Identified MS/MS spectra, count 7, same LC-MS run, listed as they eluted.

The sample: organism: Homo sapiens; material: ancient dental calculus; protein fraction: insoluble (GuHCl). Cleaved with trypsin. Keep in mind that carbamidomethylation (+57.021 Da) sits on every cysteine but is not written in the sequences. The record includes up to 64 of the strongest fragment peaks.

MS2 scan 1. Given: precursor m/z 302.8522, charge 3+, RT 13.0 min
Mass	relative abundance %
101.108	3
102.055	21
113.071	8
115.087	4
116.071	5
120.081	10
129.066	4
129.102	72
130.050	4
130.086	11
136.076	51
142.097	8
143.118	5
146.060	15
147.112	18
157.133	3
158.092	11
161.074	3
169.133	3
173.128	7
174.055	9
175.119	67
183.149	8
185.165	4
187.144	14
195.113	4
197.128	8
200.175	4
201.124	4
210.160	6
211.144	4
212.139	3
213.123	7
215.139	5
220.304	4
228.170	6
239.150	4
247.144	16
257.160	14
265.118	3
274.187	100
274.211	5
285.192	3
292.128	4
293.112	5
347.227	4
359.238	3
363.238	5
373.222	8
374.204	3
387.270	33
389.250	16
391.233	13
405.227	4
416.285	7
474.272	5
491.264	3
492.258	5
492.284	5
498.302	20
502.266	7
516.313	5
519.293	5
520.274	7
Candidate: KVYEIVR (confidence 98%)
Cleavages seen: 5 of 6; Order taken from the database: K1-V2
Peak labels:
mz,ion
175.119,y1
274.187,y2
387.270,y3
516.313,y4
228.170,b2
391.233,b3
520.274,b4
158.092,y1-17
257.160,y2-17
498.302,y4-18
210.160,b2-18
211.144,b2-17
373.222,b3-18
374.204,b3-17
502.266,b4-18
101.108,a1
200.175,a2
363.238,a3
492.284,a4
265.118,internal-YE-28
293.112,internal-YE
102.055,Imm-E
136.076,Imm-Y

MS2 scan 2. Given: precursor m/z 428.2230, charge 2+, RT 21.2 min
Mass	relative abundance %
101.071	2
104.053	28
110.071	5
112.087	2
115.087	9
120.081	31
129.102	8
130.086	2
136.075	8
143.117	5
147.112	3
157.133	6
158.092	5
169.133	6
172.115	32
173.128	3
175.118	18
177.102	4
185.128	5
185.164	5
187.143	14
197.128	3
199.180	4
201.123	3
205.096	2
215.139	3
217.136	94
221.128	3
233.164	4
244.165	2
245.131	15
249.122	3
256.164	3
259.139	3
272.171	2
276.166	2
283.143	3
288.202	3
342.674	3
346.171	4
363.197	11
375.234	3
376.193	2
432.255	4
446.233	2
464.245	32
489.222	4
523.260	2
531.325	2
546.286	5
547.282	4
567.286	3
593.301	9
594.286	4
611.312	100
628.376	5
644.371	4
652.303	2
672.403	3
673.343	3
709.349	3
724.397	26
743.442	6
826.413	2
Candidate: MLFTSTR (confidence 99%)
Cleavages seen: 6 of 6; Order taken from the database: none
Peak labels:
mz,ion
175.118,y1
276.166,y2
363.197,y3
464.245,y4
611.312,y5
724.397,y6
245.131,b2
158.092,y1-17
259.139,y2-17
346.171,y3-17
446.233,y4-18
593.301,y5-18
594.286,y5-17
217.136,a2
221.128,internal-FT-28
249.122,internal-FT
104.053,Imm-M
112.087,Imm-R-17
120.081,Imm-F

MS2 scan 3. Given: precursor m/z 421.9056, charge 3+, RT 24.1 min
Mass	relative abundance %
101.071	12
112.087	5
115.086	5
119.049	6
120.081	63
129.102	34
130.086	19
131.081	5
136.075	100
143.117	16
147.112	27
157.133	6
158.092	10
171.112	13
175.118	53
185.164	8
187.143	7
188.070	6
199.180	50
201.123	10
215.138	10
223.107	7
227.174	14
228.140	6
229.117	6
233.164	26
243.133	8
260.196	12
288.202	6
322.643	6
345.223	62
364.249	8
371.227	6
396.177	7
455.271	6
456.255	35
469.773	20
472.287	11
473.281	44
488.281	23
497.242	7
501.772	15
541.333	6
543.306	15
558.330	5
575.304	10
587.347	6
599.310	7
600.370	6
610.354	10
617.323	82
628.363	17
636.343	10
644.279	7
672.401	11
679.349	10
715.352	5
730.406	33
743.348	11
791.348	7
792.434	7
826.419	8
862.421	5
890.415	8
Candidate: KIEIGSYQGLR (confidence 99%)
Cleavages seen: 7 of 10; Order taken from the database: K1-E3, I4-G5
Peak labels:
mz,ion
175.118,y1
288.202,y2
345.223,y3
473.281,y4
636.343,y5
371.227,b3
541.333,b5
628.363,b6
158.092,y1-17
455.271,y4-18
456.255,y4-17
610.354,b6-18
600.370,a6
101.071,Imm-Q
112.087,Imm-R-17
136.075,Imm-Y

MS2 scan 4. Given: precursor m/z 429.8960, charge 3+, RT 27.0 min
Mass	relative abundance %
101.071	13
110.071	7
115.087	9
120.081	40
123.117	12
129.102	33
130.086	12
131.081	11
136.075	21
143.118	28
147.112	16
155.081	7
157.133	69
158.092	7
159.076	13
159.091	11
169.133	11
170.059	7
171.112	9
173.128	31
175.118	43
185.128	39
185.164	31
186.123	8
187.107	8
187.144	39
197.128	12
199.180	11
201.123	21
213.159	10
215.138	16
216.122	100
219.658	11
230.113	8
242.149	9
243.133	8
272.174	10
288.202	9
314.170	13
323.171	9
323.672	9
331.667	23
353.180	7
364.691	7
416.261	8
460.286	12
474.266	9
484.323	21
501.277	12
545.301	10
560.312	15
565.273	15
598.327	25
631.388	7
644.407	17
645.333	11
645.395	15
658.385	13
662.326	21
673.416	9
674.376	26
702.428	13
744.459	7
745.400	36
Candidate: ALELQAPGVM(+15.99)SR (confidence 90%)
Cleavages seen: 5 of 11; Order taken from the database: A1-L2, L4-A6, G8-S11
Peak labels:
mz,ion
175.118,y1
565.273,y5
662.326,y6
331.667,y6(2+)
185.128,b2
314.170,b3
158.092,y1-17
501.277,y5-64
598.327,y6-64
157.133,a2
101.071,Imm-Q

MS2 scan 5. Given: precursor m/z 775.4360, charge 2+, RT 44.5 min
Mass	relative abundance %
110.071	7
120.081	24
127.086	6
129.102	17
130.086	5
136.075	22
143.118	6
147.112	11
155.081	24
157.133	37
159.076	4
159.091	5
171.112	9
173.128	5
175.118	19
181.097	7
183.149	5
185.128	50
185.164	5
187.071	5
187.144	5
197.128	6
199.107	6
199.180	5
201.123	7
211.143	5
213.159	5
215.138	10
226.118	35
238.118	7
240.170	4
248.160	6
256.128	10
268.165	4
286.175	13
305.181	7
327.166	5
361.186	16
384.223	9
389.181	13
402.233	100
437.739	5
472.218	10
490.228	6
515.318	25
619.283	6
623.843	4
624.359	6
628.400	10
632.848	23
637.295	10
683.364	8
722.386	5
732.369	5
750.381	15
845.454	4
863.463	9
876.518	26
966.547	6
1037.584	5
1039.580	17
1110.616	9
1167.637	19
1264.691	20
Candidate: ALTPGAYTFILPGTK (confidence 99%)
Cleavages seen: 12 of 14; Order taken from the database: A1-L2, T8-F9
Peak labels:
mz,ion
147.112,y1
248.160,y2
305.181,y3
402.233,y4
515.318,y5
628.400,y6
876.518,y8
1039.580,y9
1110.616,y10
1167.637,y11
1264.691,y12
632.848,y12(2+)
185.128,b2
286.175,b3
129.102,y1-18
130.086,y1-17
384.223,y4-18
623.843,y12-18(2+)
268.165,b3-18
157.133,a2
127.086,internal-PG-28
155.081,internal-PG
159.076,internal-GT
171.112,internal-TP-28
181.097,internal-TP-18
183.149,internal-LP-28
187.144,internal-LT-28
197.128,internal-LT-18
199.107,internal-TP
211.143,internal-LP
215.138,internal-LT
226.118,internal-PGA
238.118,internal-TPG-18
256.128,internal-TPG
327.166,internal-TPGA
389.181,internal-PGAY
490.228,internal-PGAYT
637.295,internal-PGAYTF
120.081,Imm-F
136.075,Imm-Y

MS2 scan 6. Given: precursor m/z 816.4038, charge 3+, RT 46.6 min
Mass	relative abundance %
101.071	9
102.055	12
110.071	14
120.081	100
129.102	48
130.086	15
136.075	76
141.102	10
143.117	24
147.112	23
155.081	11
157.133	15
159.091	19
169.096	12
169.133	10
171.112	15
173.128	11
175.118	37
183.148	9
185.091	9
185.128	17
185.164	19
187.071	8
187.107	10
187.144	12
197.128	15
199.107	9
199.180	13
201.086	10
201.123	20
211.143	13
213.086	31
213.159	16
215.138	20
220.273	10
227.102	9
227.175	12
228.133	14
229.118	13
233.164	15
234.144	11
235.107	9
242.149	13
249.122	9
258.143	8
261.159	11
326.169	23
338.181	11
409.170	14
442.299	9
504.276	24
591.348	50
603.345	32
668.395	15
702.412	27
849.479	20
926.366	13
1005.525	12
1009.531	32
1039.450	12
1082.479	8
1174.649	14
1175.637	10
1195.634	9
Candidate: YYSHVEM(+15.99)LFSPDLFVVGGGVSK (confidence 90%)
Cleavages seen: 9 of 21; Order taken from the database: Y1-M7, F9-S10, P11-L13, G17-V20
Peak labels:
mz,ion
147.112,y1
234.144,y2
504.276,y6
603.345,y7
702.412,y8
849.479,y9
1174.649,y12
926.366,b7
1039.450,b8
129.102,y1-18
130.086,y1-17
187.107,y4-17(2+)
326.169,internal-PDL
102.055,Imm-E
110.071,Imm-H
120.081,Imm-F
136.075,Imm-Y

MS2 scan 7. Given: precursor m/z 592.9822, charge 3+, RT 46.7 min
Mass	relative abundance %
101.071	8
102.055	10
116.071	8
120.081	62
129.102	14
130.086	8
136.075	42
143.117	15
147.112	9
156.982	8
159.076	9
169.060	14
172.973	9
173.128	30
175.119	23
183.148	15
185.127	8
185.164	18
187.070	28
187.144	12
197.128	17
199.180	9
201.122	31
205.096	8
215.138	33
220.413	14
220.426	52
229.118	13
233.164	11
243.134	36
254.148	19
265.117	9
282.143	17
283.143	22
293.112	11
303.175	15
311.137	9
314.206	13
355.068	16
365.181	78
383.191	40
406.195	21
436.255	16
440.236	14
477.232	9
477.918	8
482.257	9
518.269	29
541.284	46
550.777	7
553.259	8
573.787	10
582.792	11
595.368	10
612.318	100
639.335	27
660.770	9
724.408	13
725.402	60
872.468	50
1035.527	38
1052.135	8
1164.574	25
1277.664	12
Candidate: EGLTVLEYFIATHGAR (confidence 99%)
Cleavages seen: 11 of 15; Order taken from the database: E1-G2, L3-V5, G14-A15
Peak labels:
mz,ion
175.119,y1
303.175,y3
440.236,y4
541.284,y5
612.318,y6
725.402,y7
872.468,y8
1035.527,y9
518.269,y9(2+)
1164.574,y10
582.792,y10(2+)
1277.664,y11
639.335,y11(2+)
187.070,b2
573.787,y10-18(2+)
169.060,b2-18
282.143,b3-18
383.191,b4-18
482.257,b5-18
102.055,a1
159.076,a2
173.128,internal-TV-28
185.127,internal-IA
187.144,internal-LT-28
197.128,internal-LT-18
201.122,internal-TV
215.138,internal-LT
243.134,internal-LE
265.117,internal-EY-28
283.143,internal-YF-28
293.112,internal-EY
311.137,internal-YF
314.206,internal-LTV
406.195,internal-LEY
553.259,internal-LEYF
120.081,Imm-F
136.075,Imm-Y